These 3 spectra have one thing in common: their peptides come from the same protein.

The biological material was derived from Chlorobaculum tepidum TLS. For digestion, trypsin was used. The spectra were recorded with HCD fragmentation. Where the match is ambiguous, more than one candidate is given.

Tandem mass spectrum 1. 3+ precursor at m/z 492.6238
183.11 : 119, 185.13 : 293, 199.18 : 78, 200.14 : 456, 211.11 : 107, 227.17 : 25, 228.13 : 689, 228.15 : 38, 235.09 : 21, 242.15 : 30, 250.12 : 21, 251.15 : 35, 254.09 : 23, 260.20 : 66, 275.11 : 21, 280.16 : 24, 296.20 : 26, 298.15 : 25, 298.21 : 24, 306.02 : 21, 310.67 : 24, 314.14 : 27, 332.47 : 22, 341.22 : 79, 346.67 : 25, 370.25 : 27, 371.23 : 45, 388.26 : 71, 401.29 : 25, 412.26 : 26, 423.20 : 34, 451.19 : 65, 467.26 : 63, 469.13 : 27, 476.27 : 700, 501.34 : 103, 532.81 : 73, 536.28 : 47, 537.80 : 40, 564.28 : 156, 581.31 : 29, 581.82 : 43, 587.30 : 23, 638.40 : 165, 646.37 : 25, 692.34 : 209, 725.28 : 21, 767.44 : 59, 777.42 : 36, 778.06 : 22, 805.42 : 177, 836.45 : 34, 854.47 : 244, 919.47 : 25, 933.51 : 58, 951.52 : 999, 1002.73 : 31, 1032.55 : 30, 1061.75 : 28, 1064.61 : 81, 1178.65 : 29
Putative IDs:
  ALINLPSEHLQLK [confident, 99%]
What each peak is:
260.20,y2
388.26,y3
501.34,y4
638.40,y5
767.44,y6
854.47,y7
951.52,y8
476.27,y8++
1064.61,y9
532.81,y9++
1178.65,y10
646.37,y11++
185.13,b2
298.21,b3
412.26,b4
370.25,y3-H2O
371.23,y3-NH3
933.51,y8-H2O
467.26,y8-H2O++
199.18,internal-LI-CO
200.14,internal-IN-CO
227.17,internal-LI
228.13,internal-IN
242.15,internal-LQ
251.15,internal-HL
314.14,internal-PSE
341.22,internal-LIN
451.19,internal-PSEH
564.28,internal-PSEHL
692.34,internal-PSEHLQ

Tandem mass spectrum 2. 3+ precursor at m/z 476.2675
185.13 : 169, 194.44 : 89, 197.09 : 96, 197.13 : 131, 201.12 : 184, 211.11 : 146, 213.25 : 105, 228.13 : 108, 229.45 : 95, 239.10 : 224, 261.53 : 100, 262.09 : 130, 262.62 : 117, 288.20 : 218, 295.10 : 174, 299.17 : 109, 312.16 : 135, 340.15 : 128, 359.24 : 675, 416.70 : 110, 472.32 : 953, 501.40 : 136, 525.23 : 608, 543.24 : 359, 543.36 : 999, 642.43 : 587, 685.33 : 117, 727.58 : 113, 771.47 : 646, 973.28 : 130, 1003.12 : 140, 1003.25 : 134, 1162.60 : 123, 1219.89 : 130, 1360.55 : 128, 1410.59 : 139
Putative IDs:
  EDLNAIEVALALR [confident, 99%]
What each peak is:
288.20,y2
359.24,y3
472.32,y4
543.36,y5
642.43,y6
771.47,y7
543.24,b5
340.15,b3-H2O
525.23,b5-H2O
185.13,internal-AI
228.13,internal-LN
299.17,internal-LNA

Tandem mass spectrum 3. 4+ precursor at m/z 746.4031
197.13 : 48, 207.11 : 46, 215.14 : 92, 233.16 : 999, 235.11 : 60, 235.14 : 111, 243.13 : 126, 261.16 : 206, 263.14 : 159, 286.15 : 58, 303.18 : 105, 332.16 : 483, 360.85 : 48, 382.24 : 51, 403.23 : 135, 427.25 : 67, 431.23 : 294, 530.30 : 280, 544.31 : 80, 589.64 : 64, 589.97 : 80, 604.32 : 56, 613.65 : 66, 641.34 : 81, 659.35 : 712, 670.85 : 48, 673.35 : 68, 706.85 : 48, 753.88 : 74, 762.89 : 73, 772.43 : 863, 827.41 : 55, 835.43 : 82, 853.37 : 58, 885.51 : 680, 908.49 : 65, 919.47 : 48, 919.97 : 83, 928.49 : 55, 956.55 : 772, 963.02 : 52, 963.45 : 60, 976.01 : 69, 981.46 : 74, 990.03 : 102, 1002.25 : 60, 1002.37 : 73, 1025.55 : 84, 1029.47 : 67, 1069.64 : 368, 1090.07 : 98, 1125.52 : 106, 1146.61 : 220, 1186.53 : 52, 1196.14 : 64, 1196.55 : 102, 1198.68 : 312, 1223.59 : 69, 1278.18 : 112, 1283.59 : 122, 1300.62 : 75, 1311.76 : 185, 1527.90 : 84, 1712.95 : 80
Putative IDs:
  FIPAYVIEAHEDASKLELALIENIQR [confident, 99%]
What each peak is:
303.18,y2
530.30,y4
659.35,y5
772.43,y6
885.51,y7
956.55,y8
1069.64,y9
1198.68,y10
1311.76,y11
1712.95,y15
990.03,y17++
1025.55,y18++
1090.07,y19++
1146.61,y20++
1196.14,y21++
261.16,b2
286.15,y2-NH3
641.34,y5-H2O
827.41,b15-H2O++
233.16,a2
207.11,internal-AY-CO
215.14,internal-IE-CO
235.11,internal-AY
235.14,internal-YV-CO
243.13,internal-IE
263.14,internal-YV
332.16,internal-PAY
427.25,internal-LELA
431.23,internal-PAYV
544.31,internal-PAYVI
673.35,internal-PAYVIE

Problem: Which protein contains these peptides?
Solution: Partitioning protein, ParB family (CT1851, Q8KBD7).

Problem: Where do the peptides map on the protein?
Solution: FIPAYVIEAHEDASKLELALIENIQR (104-129), EDLNAIEVALALR (130-142), ALINLPSEHLQLK (195-207).

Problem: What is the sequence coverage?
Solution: Out of 294 residues, 52; that is 18%.